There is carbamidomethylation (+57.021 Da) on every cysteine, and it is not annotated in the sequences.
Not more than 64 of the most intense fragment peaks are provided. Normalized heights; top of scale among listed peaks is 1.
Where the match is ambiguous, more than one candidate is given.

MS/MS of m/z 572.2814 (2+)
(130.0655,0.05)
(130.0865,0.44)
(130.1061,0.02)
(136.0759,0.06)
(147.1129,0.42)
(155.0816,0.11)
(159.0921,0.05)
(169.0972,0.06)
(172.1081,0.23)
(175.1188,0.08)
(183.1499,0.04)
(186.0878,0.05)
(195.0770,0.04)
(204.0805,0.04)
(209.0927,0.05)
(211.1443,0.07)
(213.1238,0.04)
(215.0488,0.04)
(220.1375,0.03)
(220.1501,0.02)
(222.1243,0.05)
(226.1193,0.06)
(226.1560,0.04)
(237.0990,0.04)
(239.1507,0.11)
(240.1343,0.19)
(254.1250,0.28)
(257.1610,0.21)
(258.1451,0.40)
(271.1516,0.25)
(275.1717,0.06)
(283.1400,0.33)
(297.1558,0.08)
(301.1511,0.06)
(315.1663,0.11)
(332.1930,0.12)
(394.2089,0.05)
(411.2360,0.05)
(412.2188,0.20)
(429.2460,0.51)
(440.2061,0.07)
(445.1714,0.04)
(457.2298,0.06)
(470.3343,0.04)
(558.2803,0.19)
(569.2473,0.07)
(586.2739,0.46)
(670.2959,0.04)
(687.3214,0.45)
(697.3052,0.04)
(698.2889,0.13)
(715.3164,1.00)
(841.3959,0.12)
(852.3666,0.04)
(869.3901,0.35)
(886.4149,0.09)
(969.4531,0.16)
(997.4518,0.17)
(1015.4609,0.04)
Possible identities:
1) NRWEEPGQK (near certain, 99%)
Chemical formula: C49H74N16O16; Intensity explained: 79%; From protein: Complement C3 (C3, A0A9L0RG95); Location: 1291-1299; Organism: Equus caballus
Fragment ions:
(130.0655,0.05) <n/a>
(130.0865,0.44) <y1-NH3+>
(130.1061,0.02) <n/a>
(136.0759,0.06) <n/a>
(147.1129,0.42) <y1+>
(155.0816,0.11) <internal-PG>
(159.0921,0.05) <Imm-W>
(169.0972,0.06) <n/a>
(172.1081,0.23) <n/a>
(175.1188,0.08) <n/a>
(183.1499,0.04) <n/a>
(186.0878,0.05) <internal-GQ>
(195.0770,0.04) <n/a>
(204.0805,0.04) <n/a>
(209.0927,0.05) <n/a>
(211.1443,0.07) <n/a>
(213.1238,0.04) <n/a>
(215.0488,0.04) <n/a>
(220.1375,0.03) <n/a>
(220.1501,0.02) <n/a>
(222.1243,0.05) <n/a>
(226.1193,0.06) <n/a>
(226.1560,0.04) <n/a>
(237.0990,0.04) <n/a>
(239.1507,0.11) <n/a>
(240.1343,0.19) <n/a>
(254.1250,0.28) <b2-NH3+>
(257.1610,0.21) <y2-H2O+>
(258.1451,0.40) <y2-NH3+>
(271.1516,0.25) <b2+>
(275.1717,0.06) <y2+>
(283.1400,0.33) <internal-PGQ>
(297.1558,0.08) <n/a>
(301.1511,0.06) <n/a>
(315.1663,0.11) <y3-NH3+>
(332.1930,0.12) <y3+>
(394.2089,0.05) <n/a>
(411.2360,0.05) <y4-H2O+>
(412.2188,0.20) <y4-NH3+>
(429.2460,0.51) <y4+>
(440.2061,0.07) <b3-NH3+>
(445.1714,0.04) <internal-WEE>
(457.2298,0.06) <b3+>
(470.3343,0.04) <n/a>
(558.2803,0.19) <a4+>
(569.2473,0.07) <b4-NH3+>
(586.2739,0.46) <b4+>
(670.2959,0.04) <n/a>
(687.3214,0.45) <a5+>
(697.3052,0.04) <b5-H2O+>
(698.2889,0.13) <b5-NH3+>
(715.3164,1.00) <b5+>
(841.3959,0.12) <a7+>
(852.3666,0.04) <b7-NH3+>
(869.3901,0.35) <b7+>
(886.4149,0.09) <n/a>
(969.4531,0.16) <a8+>
(997.4518,0.17) <b8+>
(1015.4609,0.04) <n/a>

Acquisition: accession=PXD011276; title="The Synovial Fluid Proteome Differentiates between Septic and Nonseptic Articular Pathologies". The sample originates from Equus caballus. Recorded for this sample: material: synovial fluid; health: healthy; collection: post mortem, abattoir; extract: ProteoMiner low-abundance protein enrichment, on-bead tryptic digest. Enzyme: trypsin. Spectra were acquired on Q Exactive.